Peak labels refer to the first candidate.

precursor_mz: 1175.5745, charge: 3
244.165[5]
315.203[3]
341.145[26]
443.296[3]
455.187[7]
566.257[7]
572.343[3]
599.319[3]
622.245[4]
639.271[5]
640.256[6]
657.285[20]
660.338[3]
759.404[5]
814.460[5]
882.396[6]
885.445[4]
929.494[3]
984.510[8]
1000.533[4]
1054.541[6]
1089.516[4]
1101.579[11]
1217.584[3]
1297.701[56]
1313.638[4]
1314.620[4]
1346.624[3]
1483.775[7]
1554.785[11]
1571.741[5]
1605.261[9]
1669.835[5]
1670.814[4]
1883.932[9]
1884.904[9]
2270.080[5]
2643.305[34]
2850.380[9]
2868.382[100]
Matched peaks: 244.165 is y2, 315.203 is y3, 443.296 is y4, 572.343 is y5, 814.460 is y7, 929.494 is y8, 1000.533 is y9, 1101.579 is y10, 1297.701 is y12, 1483.775 is y14, 1554.785 is y15, 1669.835 is y16, 1884.904 is y18, 2270.080 is y22, 2643.305 is y25, 2868.382 is y28, 657.285 is b6, 882.396 is b9, 1313.638 is y25-17^2, 2850.380 is y28-18, 639.271 is b6-18, 640.256 is b6-17, 341.145 is int PNE, 455.187 is int NPNE, 566.257 is int PNEPGA, 599.319 is int PGAPLY, 660.338 is int PLYSQA
Suggested sequence: TTNPNEPGAPLYSQAVSQDAGEPVTADEIEKAPK
ID confidence: probable, 90%
Mods: none | Monoisotopic mass: 3523.6955 Da | Precursor error: +1.8 ppm | From protein: Uncharacterized protein (SMACR_01450, A0A8S8ZVA0) | Position in protein: 2-35 | Taxon: Sordaria macrospora | Stretches of unproven order: T1-E6, P7-A9, P10-Y12, S13-V16, S17-Q18, G21-E22, P23-V24, E28-I29, P33-K34

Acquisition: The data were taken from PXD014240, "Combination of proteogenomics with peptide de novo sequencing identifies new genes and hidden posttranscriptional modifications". The specimen is from Sordaria macrospora. Recorded for this sample: strain: R19027 (wild type); genotype: wild type; genome: PRJNA391581; material: mycelium; time: 7 days; medium: BMM liquid medium; method: trypsin digestion, pH 8. Proteins were digested with trypsin.